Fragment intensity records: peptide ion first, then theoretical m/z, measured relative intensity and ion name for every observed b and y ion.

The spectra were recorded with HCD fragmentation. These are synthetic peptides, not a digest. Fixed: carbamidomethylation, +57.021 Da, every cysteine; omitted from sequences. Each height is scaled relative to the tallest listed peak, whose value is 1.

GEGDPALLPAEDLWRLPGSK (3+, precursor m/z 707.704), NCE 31
684.8671 1.00 = y12^2
881.9962 0.55 = y16^2
187.0713 0.50 = b2
741.4092 0.36 = y13^2
1368.7271 0.29 = y12
359.1198 0.25 = b4
797.9512 0.22 = y14^2
388.2191 0.18 = y4
244.0928 0.16 = b3
833.4698 0.15 = y15^2
968.0204 0.08 = y18^2
640.2937 0.05 = b7
147.1128 0.05 = y1
843.4835 0.04 = y7
657.4042 0.04 = y6
527.2096 0.04 = b6
956.5676 0.04 = y8
753.3777 0.03 = b8
478.7874 0.03 = y8^2
456.1725 0.03 = b5
939.5096 0.03 = y17^2
1071.5946 0.03 = y9
501.3031 0.03 = y5
234.1448 0.02 = y2
1200.6372 0.02 = y10
636.3408 0.02 = y11^2
1481.8110 0.02 = y13
1271.6743 0.02 = y11
600.8222 0.02 = y10^2
536.3009 0.01 = y9^2

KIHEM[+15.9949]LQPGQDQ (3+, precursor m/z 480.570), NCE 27
448.7366 1.00 = b7^2
896.4658 0.72 = b7
147.0764 0.71 = y1
262.1034 0.53 = y2
647.3165 0.42 = b11^2
589.8030 0.42 = b10^2
525.7737 0.41 = b9^2
544.2361 0.18 = y5
497.2629 0.11 = b8^2
768.4073 0.11 = b6
379.2452 0.09 = b3
384.7073 0.08 = b6^2
1050.5400 0.06 = b9
508.2878 0.04 = b4
242.1863 0.03 = b2
328.1653 0.03 = b5^2
390.1619 0.02 = y3

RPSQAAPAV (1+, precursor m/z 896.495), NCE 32
254.1611 1.00 = b2
779.4158 0.78 = b8
286.1761 0.63 = y3
611.3260 0.58 = b6
540.2889 0.47 = b5
469.2518 0.42 = b4
740.3937 0.28 = y8

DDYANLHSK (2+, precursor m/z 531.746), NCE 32
669.3679 1.00 = y6
598.3307 0.57 = y5
832.4312 0.53 = y7
416.7192 0.43 = y7^2
231.0612 0.42 = b2
371.2037 0.32 = y3
234.1448 0.32 = y2
147.1128 0.18 = y1
394.1245 0.16 = b3
484.2878 0.15 = y4
474.2327 0.12 = y8^2
947.4581 0.07 = y8
692.2886 0.06 = b6
465.1616 0.05 = b4
829.3475 0.04 = b7
579.2045 0.03 = b5
335.1876 0.03 = y6^2

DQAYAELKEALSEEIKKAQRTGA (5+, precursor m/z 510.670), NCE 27
691.3831 1.00 = y19^3
659.3597 0.33 = y12^2
244.0928 0.30 = b2
667.7040 0.18 = y18^3
624.6898 0.17 = y17^3
745.7375 0.15 = y20^3
551.3224 0.11 = y10^2
586.9951 0.10 = y16^3
501.2826 0.10 = y14^3
615.8437 0.10 = y11^2
439.9089 0.10 = y12^3
486.8011 0.08 = y9^2
815.9416 0.08 = y15^2
715.9017 0.08 = y13^2
315.1299 0.07 = b3
544.2968 0.06 = y15^3
477.6036 0.06 = y13^3
751.4203 0.05 = y14^2
603.3209 0.04 = y6
324.8698 0.04 = y9^3
430.2591 0.03 = y8^2
731.4158 0.03 = y7
879.9891 0.03 = y16^2
410.8982 0.02 = y11^3
366.2116 0.02 = y7^2
532.2838 0.02 = y5

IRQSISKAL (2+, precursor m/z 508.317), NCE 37
685.3992 1.00 = b6
442.7693 0.89 = b8^2
598.3671 0.67 = b5
813.4941 0.64 = b7
485.2831 0.41 = b4
132.1019 0.31 = y1
203.1390 0.29 = y2
270.1924 0.15 = b2
398.2510 0.14 = b3
331.2340 0.10 = y3
451.7745 0.10 = y8^2
902.5418 0.05 = y8
884.5312 0.05 = b8
343.2032 0.05 = b6^2
407.2507 0.04 = b7^2
418.2660 0.03 = y4
243.1452 0.03 = b4^2

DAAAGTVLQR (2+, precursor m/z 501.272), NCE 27
673.3992 1.00 = y6
258.1085 0.80 = b3
187.0713 0.72 = b2
744.4363 0.64 = y7
815.4734 0.24 = y8
416.2616 0.19 = y3
616.3777 0.18 = y5
515.3300 0.18 = y4
329.1456 0.16 = b4
303.1775 0.07 = y2
175.1190 0.06 = y1
408.2403 0.05 = y8^2
386.1670 0.04 = b5
372.7218 0.02 = y7^2
487.2147 0.02 = b6
337.2032 0.01 = y6^2
586.2831 0.01 = b7
308.6925 0.01 = y5^2
443.7589 0.01 = y9^2
699.3672 0.01 = b8
827.4258 0.01 = b9

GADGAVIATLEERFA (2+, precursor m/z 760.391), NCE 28
1049.5626 1.00 = y9
936.4785 0.89 = y8
471.2198 0.46 = b6
865.4414 0.44 = y7
651.3097 0.23 = y5
764.3937 0.22 = y6
584.3038 0.20 = b7
522.2671 0.13 = y4
372.1514 0.11 = b5
655.3409 0.09 = b8
1148.6310 0.08 = y10
393.2245 0.07 = y3
642.3331 0.06 = b13^2
244.0928 0.06 = b3
129.0659 0.05 = b2
301.1143 0.04 = b4
715.8674 0.04 = b14^2
756.3887 0.03 = b9
237.1234 0.03 = y2
1283.6591 0.02 = b13
869.4727 0.02 = b10
998.5153 0.01 = b11
1127.5579 0.01 = b12
525.2849 0.01 = y9^2
1219.6681 0.01 = y11

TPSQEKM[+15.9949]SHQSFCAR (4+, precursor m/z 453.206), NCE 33
640.2872 1.00 = y5
406.1867 0.53 = y3
768.3458 0.51 = y6
570.2559 0.48 = y14^3
553.2551 0.47 = y4
537.9049 0.39 = y13^3
806.3538 0.27 = y13^2
698.8085 0.22 = y11^2
246.1561 0.21 = y2
453.2053 0.21 = b8^2
453.2060 0.21 = y7^2
175.1190 0.18 = y1
634.2872 0.17 = y10^2
543.2409 0.14 = b5
496.7220 0.10 = y8^2
992.4366 0.09 = y8
199.1077 0.09 = b2
905.4033 0.08 = b8
905.4047 0.08 = y7
277.1312 0.06 = y4^2
629.2800 0.05 = b11^2
384.6765 0.05 = y6^2
762.8378 0.04 = y12^2
414.1983 0.04 = b4
521.7347 0.04 = b9^2
522.2222 0.03 = b13^3
423.1939 0.03 = y10^3
336.1716 0.03 = b6^2
1139.4720 0.03 = y9
585.7640 0.02 = b10^2
466.2081 0.02 = y11^3
348.1589 0.02 = b9^3
508.8943 0.02 = y12^3
203.5970 0.02 = y3^2
671.3359 0.02 = b6

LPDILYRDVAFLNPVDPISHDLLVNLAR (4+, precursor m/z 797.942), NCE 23
829.9648 1.00 = y15^2
797.7496 0.63 = b21^3
765.9194 0.54 = b13^2
886.9863 0.46 = y16^2
708.8979 0.32 = b12^2
652.3559 0.32 = b11^2
674.3908 0.29 = y12^2
553.6457 0.23 = y15^3
591.6600 0.15 = y16^3
578.8217 0.11 = b10^2
943.5283 0.08 = y17^2
731.9042 0.08 = y13^2
1026.5619 0.08 = b18^2
921.4935 0.07 = b16^2
781.4385 0.07 = y14^2
993.5414 0.07 = y26^3
1303.7045 0.06 = b11
917.5045 0.06 = y24^3
543.3031 0.06 = b9^2
439.2551 0.05 = b4
629.3547 0.05 = y17^3
879.8098 0.05 = y23^3
211.1441 0.05 = b2
326.1711 0.05 = b3
1156.6361 0.05 = b10
1017.0626 0.04 = y18^2
1416.7886 0.04 = b12
678.3774 0.04 = y18^3
955.1992 0.04 = y25^3
1530.8315 0.03 = b13
569.3224 0.03 = y10^2
1052.5811 0.03 = y19^2
1025.8923 0.03 = y27^3
572.3515 0.03 = y5
814.4457 0.02 = b14^2
175.1190 0.02 = y1
825.4553 0.02 = y22^3
552.3392 0.02 = b5
759.4073 0.02 = b20^3
835.4443 0.02 = b22^3
473.2831 0.02 = y4
863.9800 0.01 = b15^2
715.4025 0.01 = b6
493.7689 0.01 = b8^2
525.8063 0.01 = y9^2
685.4355 0.01 = y6
702.0565 0.01 = y19^3

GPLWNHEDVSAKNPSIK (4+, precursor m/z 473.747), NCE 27
579.9688 1.00 = y15^3
542.2741 0.50 = y14^3
155.0815 0.29 = b2
472.2822 0.21 = y9^2
719.8679 0.20 = y13^2
444.2816 0.16 = y4
480.2477 0.14 = y13^3
558.3246 0.11 = y5
662.8464 0.10 = y12^2
147.1128 0.09 = y1
594.3170 0.08 = y11^2
422.7480 0.07 = y8^2
812.9075 0.06 = y14^2
268.1656 0.06 = b3
529.7957 0.06 = y10^2
222.6445 0.05 = y4^2
442.2334 0.05 = y12^3
612.3197 0.05 = y16^3
844.4887 0.04 = y8
757.4567 0.03 = y7
686.4196 0.03 = y6
379.2320 0.03 = y7^2
343.7134 0.03 = y6^2
347.2289 0.02 = y3
475.2118 0.02 = b8^2
454.2449 0.02 = b4
1206.5538 0.02 = b11
260.1969 0.02 = y2
279.6659 0.02 = y5^2
667.8280 0.02 = b12^2
353.1770 0.02 = b6^2
724.8495 0.01 = b13^2
483.5688 0.01 = b13^3
1048.4846 0.01 = b9
568.2878 0.01 = b5
949.4163 0.01 = b8
417.6983 0.01 = b7^2
524.7460 0.01 = b9^2

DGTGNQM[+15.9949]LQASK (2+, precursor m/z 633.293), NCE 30
305.1819 1.00 = y3
234.1448 0.73 = y2
992.4830 0.54 = y9
433.2405 0.52 = y4
693.3600 0.46 = y6
546.3246 0.46 = y5
147.1128 0.36 = y1
821.4186 0.35 = y7
935.4615 0.34 = y8
547.2690 0.24 = y10^2
274.1034 0.20 = b3
575.7797 0.11 = y11^2
173.0557 0.11 = b2
573.2263 0.08 = b6
496.7451 0.08 = y9^2
445.1678 0.07 = b5
833.3458 0.07 = b8
468.2344 0.06 = y8^2
331.1248 0.05 = b4
1032.4415 0.05 = b10
411.2129 0.03 = y7^2
961.4044 0.03 = b9
720.2617 0.03 = b7
1150.5521 0.03 = y11
1093.5306 0.02 = y10